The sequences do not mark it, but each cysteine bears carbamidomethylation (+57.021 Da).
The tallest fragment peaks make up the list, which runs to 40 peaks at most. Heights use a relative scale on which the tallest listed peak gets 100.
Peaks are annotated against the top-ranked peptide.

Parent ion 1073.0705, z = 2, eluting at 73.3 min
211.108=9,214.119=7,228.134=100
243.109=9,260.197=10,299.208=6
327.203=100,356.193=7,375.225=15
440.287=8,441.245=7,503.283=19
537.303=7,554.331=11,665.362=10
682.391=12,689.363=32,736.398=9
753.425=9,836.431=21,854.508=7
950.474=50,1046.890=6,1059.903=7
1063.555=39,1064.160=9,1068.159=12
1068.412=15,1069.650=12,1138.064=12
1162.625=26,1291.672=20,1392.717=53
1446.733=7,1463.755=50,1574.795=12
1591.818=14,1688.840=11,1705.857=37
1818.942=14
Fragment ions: b(2)-NH3 211.108 | internal NV 214.119 | b(2) 228.134 | internal NQ 243.109 | y(2) 260.197 | a(3) 299.208 | b(3) 327.203 | internal LNQ 356.193 | y(3) 375.225 | b(4) 440.287 | internal NVLN 441.245 | y(4) 503.283 | b(5)-NH3 537.303 | b(5) 554.331 | b(6)-NH3 665.362 | b(6) 682.391 | y(5) 689.363 | b(7)-NH3 736.398 | b(7) 753.425 | y(6) 836.431 | y(7) 950.474 | y(8) 1063.555 | y(9) 1162.625 | y(10) 1291.672 | y(11) 1392.717 | y(12)-NH3 1446.733 | y(12) 1463.755 | y(13)-NH3 1574.795 | y(13) 1591.818 | y(14)-NH3 1688.840 | y(14) 1705.857 | y(15) 1818.942
Shortlist:
#1 INVLNQATEVINFWQDLK (almost certain)
Mods: none
Chemical formula: C98H153N25O29
Intensity explained: 90%
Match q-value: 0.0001
Residues whose order the peaks leave open: I1-N2, L17-K18

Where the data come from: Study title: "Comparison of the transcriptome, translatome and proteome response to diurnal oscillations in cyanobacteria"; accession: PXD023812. Sample species: Synechocystis sp. PCC 6803 substr. GT-I. The sample: strain: PCC 6803 substrain GT-I; material: cells; medium: BG-11; setting: turbidostat photobioreactor, artificial day-night light regime, 7% CO2. The digestion used trypsin. Tandem mass spectra were obtained on Q Exactive HF by means of HCD fragmentation.